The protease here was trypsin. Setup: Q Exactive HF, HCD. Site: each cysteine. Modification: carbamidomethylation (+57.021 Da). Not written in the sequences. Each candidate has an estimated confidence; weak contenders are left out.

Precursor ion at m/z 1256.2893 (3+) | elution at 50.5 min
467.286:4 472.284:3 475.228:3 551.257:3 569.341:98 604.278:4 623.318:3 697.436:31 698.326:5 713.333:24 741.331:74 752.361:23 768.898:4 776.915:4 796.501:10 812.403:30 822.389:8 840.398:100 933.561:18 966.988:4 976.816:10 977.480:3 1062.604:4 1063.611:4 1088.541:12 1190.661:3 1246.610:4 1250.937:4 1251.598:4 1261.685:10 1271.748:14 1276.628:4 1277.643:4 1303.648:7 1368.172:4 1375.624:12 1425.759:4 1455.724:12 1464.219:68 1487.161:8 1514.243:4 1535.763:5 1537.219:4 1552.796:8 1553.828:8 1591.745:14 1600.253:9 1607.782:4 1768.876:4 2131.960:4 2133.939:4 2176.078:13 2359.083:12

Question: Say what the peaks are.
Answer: 472.284 [y4] | 569.341 [y5 +P] | 697.436 [y6 +K] | 796.501 [y7 +V] | 933.561 [y8 +H] | 467.286 [y8 2+] | 1062.604 [y9 +E] | 1190.661 [y10 +Q] | 1261.685 [y11 +A] | 776.915 [y13 2+ +QY] | 1768.876 [y15 +TD] | 2176.078 [y18 +PFY] | 1088.541 [y18 2+] | 1464.219 [y24 2+] | 475.228 [b6] | 604.278 [b7 +E] | 741.331 [b8 +H] | 840.398 [b9 +V] | 1276.628 [b13] | 1591.745 [b15 +WE] | 1455.724 [y24-NH3 2+] | 822.389 [b9-H2O] | 713.333 [a8] | 812.403 [a9] | 623.318 [internal PPELW] | 752.361 [internal PPELWE] | 1063.611 [y9 iso1]

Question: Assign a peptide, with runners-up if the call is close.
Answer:
- AAFGGAEHVPPELWEPFYTDQYAQEHVKPPVTR: high

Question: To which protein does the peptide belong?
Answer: Calmodulin-regulated spectrin-associated protein 3 (CAMSAP3, Q9P1Y5), residues 44 to 76.

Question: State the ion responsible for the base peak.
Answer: At m/z 840.398 the ion is b9, which denotes the first 9 residues (AAFGGAEHV), charge 1+.